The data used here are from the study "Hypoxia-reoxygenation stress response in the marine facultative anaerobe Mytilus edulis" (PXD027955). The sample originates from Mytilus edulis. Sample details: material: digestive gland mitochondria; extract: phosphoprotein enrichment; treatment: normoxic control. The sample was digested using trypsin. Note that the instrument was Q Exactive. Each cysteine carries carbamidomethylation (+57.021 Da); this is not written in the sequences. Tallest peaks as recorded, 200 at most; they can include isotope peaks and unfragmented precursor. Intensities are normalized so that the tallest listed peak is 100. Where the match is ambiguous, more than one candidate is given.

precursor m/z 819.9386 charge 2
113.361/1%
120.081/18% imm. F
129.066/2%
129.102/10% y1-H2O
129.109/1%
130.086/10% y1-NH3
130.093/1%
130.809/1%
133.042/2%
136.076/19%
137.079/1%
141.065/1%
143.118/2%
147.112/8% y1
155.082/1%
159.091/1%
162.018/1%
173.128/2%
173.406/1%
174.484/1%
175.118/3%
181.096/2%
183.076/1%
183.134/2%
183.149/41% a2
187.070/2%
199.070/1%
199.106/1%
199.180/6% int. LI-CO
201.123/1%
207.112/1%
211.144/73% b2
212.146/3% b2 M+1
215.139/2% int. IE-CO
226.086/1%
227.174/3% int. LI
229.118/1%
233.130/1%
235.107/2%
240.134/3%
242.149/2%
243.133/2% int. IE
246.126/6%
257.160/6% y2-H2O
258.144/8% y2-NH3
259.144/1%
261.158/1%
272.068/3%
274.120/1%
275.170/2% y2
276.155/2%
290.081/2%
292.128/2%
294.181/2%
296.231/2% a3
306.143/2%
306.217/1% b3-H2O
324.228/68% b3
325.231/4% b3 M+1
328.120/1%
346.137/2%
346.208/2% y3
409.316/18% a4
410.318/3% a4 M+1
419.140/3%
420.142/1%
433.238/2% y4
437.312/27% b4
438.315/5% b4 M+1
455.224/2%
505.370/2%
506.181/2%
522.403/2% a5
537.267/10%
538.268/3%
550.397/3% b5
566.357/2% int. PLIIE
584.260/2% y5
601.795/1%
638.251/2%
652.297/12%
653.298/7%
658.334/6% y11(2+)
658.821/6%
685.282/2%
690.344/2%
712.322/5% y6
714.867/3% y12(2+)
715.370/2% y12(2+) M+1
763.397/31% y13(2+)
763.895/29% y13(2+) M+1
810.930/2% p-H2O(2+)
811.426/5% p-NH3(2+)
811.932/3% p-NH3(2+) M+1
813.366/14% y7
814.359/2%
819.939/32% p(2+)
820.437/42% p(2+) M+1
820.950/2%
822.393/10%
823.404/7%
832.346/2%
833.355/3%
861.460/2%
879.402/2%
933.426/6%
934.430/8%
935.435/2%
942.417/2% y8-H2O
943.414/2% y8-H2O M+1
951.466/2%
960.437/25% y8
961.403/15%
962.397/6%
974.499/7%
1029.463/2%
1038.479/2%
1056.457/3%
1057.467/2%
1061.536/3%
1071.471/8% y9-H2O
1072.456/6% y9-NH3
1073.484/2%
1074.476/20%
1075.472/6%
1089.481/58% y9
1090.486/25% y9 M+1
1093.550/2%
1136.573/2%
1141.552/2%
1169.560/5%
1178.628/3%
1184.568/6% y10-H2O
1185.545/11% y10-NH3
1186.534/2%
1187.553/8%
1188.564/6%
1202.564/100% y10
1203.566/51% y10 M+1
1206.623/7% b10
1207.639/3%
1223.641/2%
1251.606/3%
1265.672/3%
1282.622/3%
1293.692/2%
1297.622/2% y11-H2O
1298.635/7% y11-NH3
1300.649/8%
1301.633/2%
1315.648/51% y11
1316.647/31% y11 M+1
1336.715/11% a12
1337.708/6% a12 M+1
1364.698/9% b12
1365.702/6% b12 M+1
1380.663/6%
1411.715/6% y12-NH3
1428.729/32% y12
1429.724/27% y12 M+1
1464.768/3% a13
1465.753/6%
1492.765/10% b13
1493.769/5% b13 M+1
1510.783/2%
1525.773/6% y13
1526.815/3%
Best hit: LPLIIEFTQESAQK and a sodium ion in place of a proton (+21.982 Da), position not fixed by the fragments
Probability correct: 0.90
Could also be: none
From protein: Protein disulfide-isomerase (MEDL_49254, A0A8S3TYR7) | Protein positions: 230-243 | Organism: Mytilus edulis